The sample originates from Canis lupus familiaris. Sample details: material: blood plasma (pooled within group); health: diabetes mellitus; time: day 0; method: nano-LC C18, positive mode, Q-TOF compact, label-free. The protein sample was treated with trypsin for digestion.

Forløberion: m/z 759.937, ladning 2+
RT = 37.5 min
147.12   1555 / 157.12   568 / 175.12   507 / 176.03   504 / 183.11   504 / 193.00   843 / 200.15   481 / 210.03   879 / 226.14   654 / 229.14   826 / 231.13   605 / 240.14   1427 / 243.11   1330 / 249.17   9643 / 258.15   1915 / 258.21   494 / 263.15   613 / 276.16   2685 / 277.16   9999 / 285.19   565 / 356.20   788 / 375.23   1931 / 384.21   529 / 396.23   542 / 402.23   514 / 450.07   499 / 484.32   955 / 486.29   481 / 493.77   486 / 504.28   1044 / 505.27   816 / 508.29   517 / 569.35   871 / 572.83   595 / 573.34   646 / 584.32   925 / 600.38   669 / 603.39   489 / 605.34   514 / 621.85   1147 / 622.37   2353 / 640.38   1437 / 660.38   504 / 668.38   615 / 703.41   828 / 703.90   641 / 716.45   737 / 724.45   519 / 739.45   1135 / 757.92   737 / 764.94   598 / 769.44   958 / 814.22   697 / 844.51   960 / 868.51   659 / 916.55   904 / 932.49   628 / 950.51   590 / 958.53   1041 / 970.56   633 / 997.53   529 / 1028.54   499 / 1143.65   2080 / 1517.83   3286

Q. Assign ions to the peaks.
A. 147.12 y1, 243.11 internal NQ, 249.17 a2, 258.15 y2-H2O, 276.16 y2, 277.16 b2, 285.19 internal VGK, 356.20 internal NQL, 375.23 y3, 402.23 b7++, 504.28 y4, 572.83 b10++, 573.34 b10++ 13C, 621.85 y11++, 622.37 b11++, 703.41 y12++, 703.90 y12++ 13C, 716.45 y6, 844.51 y7, 916.55 b8, 958.53 y8, 1143.65 y10

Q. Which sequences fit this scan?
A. LYVGKNQLVEVEK
Est. probability: 99%

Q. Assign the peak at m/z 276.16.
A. The m/z 276.16 peak is y2, meaning the last 2 residues (EK), charge 1+.

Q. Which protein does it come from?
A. Haptoglobin (HP, P19006), residues 146 to 158 (other genes whose proteins hold it: 2).